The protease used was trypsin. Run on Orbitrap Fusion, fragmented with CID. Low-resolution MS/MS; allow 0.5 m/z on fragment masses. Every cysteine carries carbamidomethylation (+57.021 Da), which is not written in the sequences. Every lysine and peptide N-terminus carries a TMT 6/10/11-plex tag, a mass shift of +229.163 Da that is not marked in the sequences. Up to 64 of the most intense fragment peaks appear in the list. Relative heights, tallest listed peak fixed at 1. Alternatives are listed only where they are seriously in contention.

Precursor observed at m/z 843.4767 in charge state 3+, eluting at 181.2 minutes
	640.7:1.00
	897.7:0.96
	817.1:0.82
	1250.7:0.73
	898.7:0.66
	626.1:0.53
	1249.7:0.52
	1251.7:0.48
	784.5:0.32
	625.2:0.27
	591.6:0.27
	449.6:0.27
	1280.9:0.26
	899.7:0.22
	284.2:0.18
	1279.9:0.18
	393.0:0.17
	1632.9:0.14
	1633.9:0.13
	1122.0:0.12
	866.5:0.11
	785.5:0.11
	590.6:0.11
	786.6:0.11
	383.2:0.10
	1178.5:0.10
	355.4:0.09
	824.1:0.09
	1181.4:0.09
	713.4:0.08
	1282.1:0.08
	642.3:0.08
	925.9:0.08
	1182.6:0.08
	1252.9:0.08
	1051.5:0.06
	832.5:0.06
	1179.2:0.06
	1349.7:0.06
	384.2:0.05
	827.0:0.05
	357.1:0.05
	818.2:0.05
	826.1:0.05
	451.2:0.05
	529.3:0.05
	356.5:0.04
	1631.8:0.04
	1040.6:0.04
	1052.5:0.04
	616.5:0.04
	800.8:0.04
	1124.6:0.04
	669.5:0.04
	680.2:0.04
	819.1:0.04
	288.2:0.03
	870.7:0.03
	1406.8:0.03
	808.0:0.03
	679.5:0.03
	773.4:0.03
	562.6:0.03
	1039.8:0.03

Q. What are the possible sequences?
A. SLVIAALPEGVPTWWDLYIR, almost certain

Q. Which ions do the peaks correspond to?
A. [(288.2, "y2"), (451.2, "y3"), (679.5, "y5"), (1051.5, "y7"), (1249.7, "y9"), (1631.8, "y13"), (529.3, "b3"), (642.3, "b4"), (713.4, "b5"), (784.5, "b6"), (393.0, "b6(2+)"), (897.7, "b7"), (449.6, "b7(2+)"), (1279.9, "b11"), (640.7, "b11(2+)"), (832.5, "b14(2+)"), (925.9, "b15(2+)"), (1039.8, "b17(2+)"), (785.5, "b6+i"), (898.7, "b7+i"), (1052.5, "y7+i")]

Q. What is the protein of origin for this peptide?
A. Ubiquitinconjugating enzyme subfamily protein (PAPYR_6789, A0ABQ8UK41), residues 641 to 660.

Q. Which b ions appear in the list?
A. b3, b4, b5, b6, b7, b11, b14, b15 and b17.

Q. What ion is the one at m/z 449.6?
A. The annotation at m/z 449.6 is b7(2+), which stands for the first 7 residues (SLVIAAL), charge 2+.

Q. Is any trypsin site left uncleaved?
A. None.